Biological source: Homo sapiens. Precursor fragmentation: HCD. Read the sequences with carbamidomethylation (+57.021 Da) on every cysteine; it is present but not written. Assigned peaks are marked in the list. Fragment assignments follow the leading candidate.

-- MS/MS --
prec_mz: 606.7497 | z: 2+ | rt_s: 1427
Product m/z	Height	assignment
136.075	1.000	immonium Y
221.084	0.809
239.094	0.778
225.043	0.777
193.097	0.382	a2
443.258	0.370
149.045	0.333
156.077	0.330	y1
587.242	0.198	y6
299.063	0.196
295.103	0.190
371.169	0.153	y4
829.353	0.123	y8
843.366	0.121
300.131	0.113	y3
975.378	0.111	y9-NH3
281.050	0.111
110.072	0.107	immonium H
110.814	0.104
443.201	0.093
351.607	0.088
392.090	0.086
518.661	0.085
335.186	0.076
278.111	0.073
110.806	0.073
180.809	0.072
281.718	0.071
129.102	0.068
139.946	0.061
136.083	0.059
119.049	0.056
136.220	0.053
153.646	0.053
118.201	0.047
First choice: GYYNQSEAGSH (prob. 0.99)
Theoretical neutral mass: 1211.4843 Da
Error: +0.4 ppm
Stretches of unproven order: G1-Y3, N4-Q5, S6-E7, G9-S10